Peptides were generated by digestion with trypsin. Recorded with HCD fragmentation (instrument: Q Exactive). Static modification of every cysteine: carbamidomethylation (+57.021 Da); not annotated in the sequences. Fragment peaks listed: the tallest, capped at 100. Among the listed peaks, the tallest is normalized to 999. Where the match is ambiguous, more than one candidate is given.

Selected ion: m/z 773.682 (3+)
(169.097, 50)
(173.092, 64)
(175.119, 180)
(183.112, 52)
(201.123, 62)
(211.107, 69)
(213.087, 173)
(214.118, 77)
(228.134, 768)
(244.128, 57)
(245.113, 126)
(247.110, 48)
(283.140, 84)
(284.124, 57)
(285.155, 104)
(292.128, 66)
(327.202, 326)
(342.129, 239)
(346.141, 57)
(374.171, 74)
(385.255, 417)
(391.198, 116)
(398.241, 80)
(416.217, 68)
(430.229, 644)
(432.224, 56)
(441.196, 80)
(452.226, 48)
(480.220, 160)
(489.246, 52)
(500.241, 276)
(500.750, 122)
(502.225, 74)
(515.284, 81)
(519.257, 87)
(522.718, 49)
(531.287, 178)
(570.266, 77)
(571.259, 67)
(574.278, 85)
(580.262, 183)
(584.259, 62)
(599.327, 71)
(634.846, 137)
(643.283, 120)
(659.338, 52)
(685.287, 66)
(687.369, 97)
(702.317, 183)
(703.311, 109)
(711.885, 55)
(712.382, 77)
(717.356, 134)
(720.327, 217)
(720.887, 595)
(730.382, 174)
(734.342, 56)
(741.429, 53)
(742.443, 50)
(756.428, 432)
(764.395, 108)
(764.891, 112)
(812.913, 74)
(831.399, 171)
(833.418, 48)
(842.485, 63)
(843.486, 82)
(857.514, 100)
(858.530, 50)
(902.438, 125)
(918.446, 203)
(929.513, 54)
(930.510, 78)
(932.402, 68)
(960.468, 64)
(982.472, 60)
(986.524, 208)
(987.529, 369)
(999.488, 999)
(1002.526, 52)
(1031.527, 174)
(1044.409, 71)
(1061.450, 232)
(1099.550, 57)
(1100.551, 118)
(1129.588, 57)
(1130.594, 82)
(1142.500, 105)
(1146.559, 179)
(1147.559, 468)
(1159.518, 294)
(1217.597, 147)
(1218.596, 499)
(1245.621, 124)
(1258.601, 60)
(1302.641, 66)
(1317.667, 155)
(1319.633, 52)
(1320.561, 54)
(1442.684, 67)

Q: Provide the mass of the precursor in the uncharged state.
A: First m/z − 1.00728, then × 3: 2318.024 Da.

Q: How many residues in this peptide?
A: The peptide has 20 residues.

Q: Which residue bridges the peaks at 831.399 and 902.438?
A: A difference of 71.039 is observed; it matches alanine (A), residue mass 71.037.

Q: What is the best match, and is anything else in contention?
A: QYVQSNPDEVCPANWTPGEK
Probability correct: 0.99
Could also be: none

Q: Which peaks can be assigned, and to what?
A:
- internal PAN, 283.14
- internal PGE, 284.12
- b2, 292.13
- internal PDE, 342.13
- b3-NH3, 374.17
- b3, 391.20
- y4, 430.23
- internal PDEV, 441.20
- y9(2+), 500.24
- b4-NH3, 502.23
- b4, 519.26
- internal PANWT, 570.27
- y10-H2O(2+), 571.26
- y10(2+), 580.26
- b6-H2O, 702.32
- b6-NH3, 703.31
- y6, 717.36
- b6, 720.33
- y7, 831.40
- y8, 902.44
- b8, 932.40
- y9-NH3, 982.47
- y9, 999.49
- b9-NH3, 1044.41
- b9, 1061.45
- b10-H2O, 1142.50
- y10, 1159.52
- y11, 1258.60
- b11, 1320.56

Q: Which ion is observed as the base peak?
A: You are looking at y9 at m/z 999.488, which corresponds to the last 9 residues (PANWTPGEK), charge 1+.

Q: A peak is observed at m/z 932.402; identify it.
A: That peak, m/z 932.402, is b8: the first 8 residues (QYVQSNPD), charge 1+.